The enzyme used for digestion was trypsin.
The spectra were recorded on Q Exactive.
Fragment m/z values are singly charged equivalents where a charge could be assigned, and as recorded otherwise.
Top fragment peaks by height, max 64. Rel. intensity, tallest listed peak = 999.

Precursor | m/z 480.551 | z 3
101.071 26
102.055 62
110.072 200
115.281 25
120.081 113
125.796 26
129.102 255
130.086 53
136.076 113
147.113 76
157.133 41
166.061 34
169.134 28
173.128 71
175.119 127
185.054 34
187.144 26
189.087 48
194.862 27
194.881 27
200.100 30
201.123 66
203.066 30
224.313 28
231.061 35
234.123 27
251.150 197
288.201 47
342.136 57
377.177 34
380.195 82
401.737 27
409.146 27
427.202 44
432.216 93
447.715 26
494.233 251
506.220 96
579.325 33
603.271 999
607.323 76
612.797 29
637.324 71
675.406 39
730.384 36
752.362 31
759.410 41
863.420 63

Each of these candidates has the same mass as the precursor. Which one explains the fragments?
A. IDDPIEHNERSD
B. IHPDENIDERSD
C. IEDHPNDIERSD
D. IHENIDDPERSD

D fits best.

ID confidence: 0.99
What each peak is: 603.271: y5 | 494.233: b4 | 110.072: H immonium | 251.150: b2 | 506.220: y4 | 380.195: b3 | 607.323: b5 | 102.055: E immonium | 231.061: internal DD | 377.177: y3 | 579.325: a5 | 203.066: y2-H2O